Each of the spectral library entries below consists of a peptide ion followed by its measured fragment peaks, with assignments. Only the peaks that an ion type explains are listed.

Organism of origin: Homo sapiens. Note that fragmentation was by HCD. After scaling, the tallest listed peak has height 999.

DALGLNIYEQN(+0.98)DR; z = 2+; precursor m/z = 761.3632
136.075	175	Y immonium
143.118	100	internal-LG-CO
158.092	34	y1-NH3+
159.076	190	a2+
171.113	78	internal-LG
175.119	285	y1+
187.071	272	b2+
200.139	60	internal-LN-CO
216.098	35	internal-QN(+0.98)-CO
228.134	104	internal-LN
244.092	37	internal-QN(+0.98)
282.144	35	b3-H2O+
284.196	33	internal-LGL
285.155	107	internal-GLN
290.145	999	y2+
293.113	81	internal-YE
300.155	173	b3+
329.181	34	a4+
339.164	38	b4-H2O+
357.176	389	b4+
387.161	57	y3-H2O+
388.146	44	y3-NH3+
398.239	115	internal-LGLN
405.172	184	y3+
442.266	75	a5+
470.260	75	b5+
516.203	44	y4-NH3+
533.231	168	y4+
567.277	49	b6-NH3+
662.273	194	y5+
697.382	59	b7+
825.336	693	y6+
938.420	236	y7+
1035.431	64	y8-NH3+
1052.462	619	y8+
1165.548	175	y9+
1205.537	73	y10-NH3+
1222.568	515	y10+
Match probability: 0.99

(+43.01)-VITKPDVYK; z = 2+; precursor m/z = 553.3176
185.092	31	internal-PD-CO
213.086	62	internal-PD
215.139	38	internal-IT
228.173	23	a2+
230.150	211	internal-TK
256.165	181	b2+
310.175	190	y2+
312.155	174	internal-PDV
339.201	32	b3-H2O+
357.214	34	b3+
409.246	162	y3+
425.737	121	y7++
440.249	56	internal-KPDV
475.219	57	internal-PDVY
482.281	348	y8++
524.273	46	y4+
544.805	141	prec-NH3++
603.317	97	y5-H2O+
621.324	958	y5+
697.397	50	b6+
749.418	301	y6+
850.465	999	y7+
963.552	276	y8+
Match probability: 0.99

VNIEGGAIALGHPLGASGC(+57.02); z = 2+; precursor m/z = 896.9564
197.092	98	b2-NH3+
200.139	108	internal-NI-CO
214.118	999	b2+
215.140	44	internal-IE-CO
228.134	44	internal-NI
236.070	107	y2+
243.134	77	internal-IE
315.130	104	internal-EGGA
323.101	93	y3+
327.202	265	b3+
339.202	41	internal-PLGA
357.178	118	internal-NIE
451.159	81	y5+
456.242	47	b4+
553.262	37	b6-NH3+
623.314	45	b7-H2O+
624.300	166	b7-NH3+
641.325	162	b7+
661.297	882	y7+
737.377	42	b8-NH3+
780.350	86	y8-H2O+
798.358	129	y8+
808.419	36	b9-NH3+
825.451	44	b9+
855.375	476	y9+
968.455	370	y10+
1039.497	747	y11+
1132.616	110	b12+
1152.582	471	y12+
1223.618	196	y13+
1280.647	201	y14+
1337.664	713	y15+
1466.703	413	y16+
1470.799	38	b16+
1579.785	79	y17+
Match probability: 0.99

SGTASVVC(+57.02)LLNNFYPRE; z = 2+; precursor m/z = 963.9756
120.081	481	F immonium
136.076	158	Y immonium
228.098	387	b3-H2O+
246.107	352	b3+
299.135	146	b4-H2O+
386.168	129	b5-H2O+
401.214	999	y3+
485.235	188	b6-H2O+
564.275	415	y4+
711.338	118	y5+
939.427	449	y7+
1052.503	396	y8+
1165.586	201	y9+
1325.632	992	y10+
1424.703	941	y11+
1610.791	191	y13+
Match probability: 0.99

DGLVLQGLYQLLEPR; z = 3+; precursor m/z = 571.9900
136.076	851	Y immonium
173.055	71	b2+
175.119	298	y1+
185.165	70	internal-LV-CO
213.159	98	internal-LV
214.154	61	internal-LQ-CO
242.149	99	internal-LQ
255.146	160	y2-NH3+
258.145	160	a3+
272.171	999	y2+
286.138	550	b3+
292.129	95	internal-YQ
299.171	194	internal-LQG
385.207	88	b4+
401.214	260	y3+
462.232	54	internal-QGLY
514.298	511	y4+
599.833	61	y10-H2O++
627.384	607	y5+
683.367	57	b7+
738.419	89	y6-NH3+
755.440	269	y6+
796.446	55	b8+
918.498	359	y7+
1088.604	353	y9+
Match probability: 0.99